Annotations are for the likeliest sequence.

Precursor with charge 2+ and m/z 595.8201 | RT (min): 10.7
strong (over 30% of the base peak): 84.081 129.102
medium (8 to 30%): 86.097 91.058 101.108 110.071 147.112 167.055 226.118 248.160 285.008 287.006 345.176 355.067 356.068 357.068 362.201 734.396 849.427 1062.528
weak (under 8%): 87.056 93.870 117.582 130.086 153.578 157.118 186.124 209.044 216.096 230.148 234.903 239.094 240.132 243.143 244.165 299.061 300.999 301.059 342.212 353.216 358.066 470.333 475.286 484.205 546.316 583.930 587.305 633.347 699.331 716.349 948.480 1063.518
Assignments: 147.112 [y1+], 248.160 [y2+], 362.201 [y3+], 475.286 [y4+], 546.316 [y5+], 633.347 [y6+], 734.396 [y7+], 849.427 [y8+], 948.480 [y9+], 1062.528 [y10+], 243.143 [b2+], 342.212 [b3+], 716.349 [b7+], 129.102 [y1-H2O+], 130.086 [y1-NH3+], 230.148 [y2-H2O+], 345.176 [y3-NH3+], 226.118 [b2-NH3+], 699.331 [b7-NH3+], 101.108 [a1+], 587.305 [p-NH3++], 84.081 [imm(K-NH3)], 86.097 [imm(L/I)], 87.056 [imm(N)]
Suggested sequence: KNVDTSAINTK, very high, 99%
Calculated mass: 1189.6303 Da
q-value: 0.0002
From protein: Putative Outer membrane efflux protein (NITMOv2_3577, A0A0K2GGL0)
Position in protein: 337-347
Precursor neutral mass: 1189.626 Da
Order not shown by the fragments: none

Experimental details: The sample is from Nitrospira moscoviensis. Sample conditions: run type: fraction series; strain: M-1; genome: NZ_CP011801.1; material: cells; medium: NOB mineral salts medium with nitrite; setting: membrane bioreactor, steady state; extract: soluble protein fraction, high pH reversed-phase fractionated; fraction: high pH fraction 2. The protein sample was treated with trypsin for digestion. The spectra were recorded on Q Exactive.